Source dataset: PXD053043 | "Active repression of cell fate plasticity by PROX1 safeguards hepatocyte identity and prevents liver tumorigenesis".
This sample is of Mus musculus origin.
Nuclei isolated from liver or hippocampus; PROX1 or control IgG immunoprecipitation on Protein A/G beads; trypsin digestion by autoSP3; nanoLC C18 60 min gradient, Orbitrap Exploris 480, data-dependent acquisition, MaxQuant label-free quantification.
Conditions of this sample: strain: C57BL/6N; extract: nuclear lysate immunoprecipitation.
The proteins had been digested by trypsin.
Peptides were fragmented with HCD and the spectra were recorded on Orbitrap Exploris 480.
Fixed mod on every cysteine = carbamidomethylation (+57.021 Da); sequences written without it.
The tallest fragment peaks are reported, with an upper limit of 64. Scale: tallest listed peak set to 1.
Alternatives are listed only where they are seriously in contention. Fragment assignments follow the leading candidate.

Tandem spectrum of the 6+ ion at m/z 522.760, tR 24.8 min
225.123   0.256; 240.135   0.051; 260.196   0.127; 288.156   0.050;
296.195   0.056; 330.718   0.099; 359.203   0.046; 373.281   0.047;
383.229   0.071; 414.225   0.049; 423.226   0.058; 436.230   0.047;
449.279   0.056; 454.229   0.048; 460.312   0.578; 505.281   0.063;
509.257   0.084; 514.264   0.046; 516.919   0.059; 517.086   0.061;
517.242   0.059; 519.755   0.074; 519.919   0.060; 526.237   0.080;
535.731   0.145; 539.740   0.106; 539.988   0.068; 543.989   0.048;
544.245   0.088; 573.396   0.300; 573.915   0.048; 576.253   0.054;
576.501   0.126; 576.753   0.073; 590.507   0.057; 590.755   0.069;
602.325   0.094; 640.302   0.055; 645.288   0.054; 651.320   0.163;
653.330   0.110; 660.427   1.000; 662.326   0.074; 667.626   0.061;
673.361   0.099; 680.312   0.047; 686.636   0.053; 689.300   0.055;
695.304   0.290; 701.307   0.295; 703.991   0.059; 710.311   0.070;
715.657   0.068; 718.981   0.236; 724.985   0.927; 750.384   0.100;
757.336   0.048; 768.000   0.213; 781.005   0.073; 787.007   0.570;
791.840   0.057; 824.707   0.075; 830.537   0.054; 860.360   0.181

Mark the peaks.
260.196 = y2; 288.156 = SLS internal; 330.718 = y6²⁺; 373.281 = y3; 454.229 = PPSTA internal; 460.312 = y4; 519.755 = precursor-H2O⁶⁺; 519.919 = precursor-NH3⁶⁺; 535.731 = b9²⁺; 573.396 = y5; 573.915 = b15³⁺; 602.325 = y18³⁺; 660.427 = y6; 667.626 = b18³⁺; 701.307 = b19³⁺; 724.985 = b20³⁺; 768.000 = b21³⁺; 787.007 = b22³⁺; 791.840 = b14²⁺; 824.707 = b23³⁺; 830.537 = y8; 860.360 = b15²⁺

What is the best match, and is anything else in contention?
M[Oxidation]SSHHLSHHPCSPAHPPSTAEGLSLSLIK 0.90

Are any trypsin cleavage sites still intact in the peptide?
There are none.